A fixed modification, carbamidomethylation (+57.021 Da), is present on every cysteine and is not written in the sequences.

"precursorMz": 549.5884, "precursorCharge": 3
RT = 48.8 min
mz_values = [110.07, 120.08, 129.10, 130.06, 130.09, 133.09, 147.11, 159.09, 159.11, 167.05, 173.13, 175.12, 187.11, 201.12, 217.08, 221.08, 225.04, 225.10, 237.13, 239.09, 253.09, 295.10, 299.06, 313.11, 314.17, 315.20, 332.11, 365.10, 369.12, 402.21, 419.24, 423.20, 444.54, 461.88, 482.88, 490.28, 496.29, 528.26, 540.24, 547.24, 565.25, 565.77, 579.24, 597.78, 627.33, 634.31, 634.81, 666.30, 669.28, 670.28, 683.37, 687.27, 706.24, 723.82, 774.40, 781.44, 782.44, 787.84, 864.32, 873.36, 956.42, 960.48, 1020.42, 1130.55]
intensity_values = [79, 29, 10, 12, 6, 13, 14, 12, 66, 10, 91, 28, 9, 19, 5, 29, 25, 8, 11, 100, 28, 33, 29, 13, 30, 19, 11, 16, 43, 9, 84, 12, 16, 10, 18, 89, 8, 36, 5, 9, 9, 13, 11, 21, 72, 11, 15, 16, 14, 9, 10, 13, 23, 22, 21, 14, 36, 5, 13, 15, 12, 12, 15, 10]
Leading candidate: SLDHSM(ox)WFHAPFR 99%
Molecular formula: C76H103N21O19S
Calculated monoisotopic mass: 1645.7460 Da
Precursor error: -1.6 ppm
Bonds covered: 10 of 12
Protein match: Acyl-coenzyme A thioesterase 8 (ACOT8, O14734)
Position in protein: 254-266
Taxon: Homo sapiens
Peak annotations:
ion	m/z
imm(H)	110.07
imm(F)	120.08
imm(W)	159.09
a(2)	173.13
y(1)	175.12
b(2)	201.12
internal HS	225.10
internal DH	253.09
y(5)++	314.17
y(3)-NH3	402.21
y(3)	419.24
y(10)+++	444.54
y(11)+++	482.88
y(4)	490.28
precursor-CH4SO+++	528.26
b(5)	540.24
b(9)++	579.24
y(9)++	597.78
y(5)	627.33
y(10)-CH4SO++	634.31
y(10)-CH4SO++ isotope	634.81
y(10)++	666.30
b(6)	687.27
y(11)++	723.82
y(6)	774.40
b(7)	873.36
b(8)-CH4SO	956.42
y(7)	960.48
b(8)	1020.42
y(9)-CH4SO	1130.55

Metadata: The sample analysed here came from Homo sapiens. Peptide fragmentation: HCD.